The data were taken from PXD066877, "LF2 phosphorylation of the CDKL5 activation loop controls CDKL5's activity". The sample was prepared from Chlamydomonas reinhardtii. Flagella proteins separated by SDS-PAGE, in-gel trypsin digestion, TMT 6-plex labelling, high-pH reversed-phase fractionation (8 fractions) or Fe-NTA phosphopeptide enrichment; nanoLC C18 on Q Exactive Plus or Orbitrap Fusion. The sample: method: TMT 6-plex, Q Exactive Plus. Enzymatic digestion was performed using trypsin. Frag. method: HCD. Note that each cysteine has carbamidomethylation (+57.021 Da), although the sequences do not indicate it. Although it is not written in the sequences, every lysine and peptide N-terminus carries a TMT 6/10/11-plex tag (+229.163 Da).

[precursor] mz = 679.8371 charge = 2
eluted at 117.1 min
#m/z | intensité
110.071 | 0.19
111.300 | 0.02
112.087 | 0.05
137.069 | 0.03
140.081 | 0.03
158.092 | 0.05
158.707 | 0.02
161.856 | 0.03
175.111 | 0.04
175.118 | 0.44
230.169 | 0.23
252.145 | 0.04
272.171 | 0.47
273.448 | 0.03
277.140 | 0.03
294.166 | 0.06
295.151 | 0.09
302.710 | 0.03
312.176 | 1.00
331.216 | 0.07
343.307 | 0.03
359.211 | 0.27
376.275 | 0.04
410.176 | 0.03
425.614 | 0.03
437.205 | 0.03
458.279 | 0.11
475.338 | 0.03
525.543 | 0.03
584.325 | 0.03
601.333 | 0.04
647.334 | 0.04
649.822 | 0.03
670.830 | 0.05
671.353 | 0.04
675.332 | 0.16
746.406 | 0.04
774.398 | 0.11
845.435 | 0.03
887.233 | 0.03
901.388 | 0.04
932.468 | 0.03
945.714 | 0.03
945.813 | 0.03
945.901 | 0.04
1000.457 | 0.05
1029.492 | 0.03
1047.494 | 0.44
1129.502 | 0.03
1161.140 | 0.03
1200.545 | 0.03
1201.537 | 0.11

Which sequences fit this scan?
EVGCVASDHR [0.99]

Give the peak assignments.
imm(H): 110.071
imm(R-NH3): 112.087
y_1-NH3: 158.092
y_1: 175.118
cleaved tag: 230.169
y_2-H2O: 294.166
y_2-NH3: 295.151
y_2: 312.176
a_1: 331.216
b_1: 359.211
y_3-NH3: 410.176
b_2: 458.279
a_4: 647.334
p-H2O 2+: 670.830
b_4: 675.332
a_5: 746.406
b_5: 774.398
b_6: 845.435
y_8: 901.388
b_7: 932.468
y_9: 1000.457
b_8-H2O: 1029.492
b_8: 1047.494

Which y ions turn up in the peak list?
y1, y2, y8 and y9.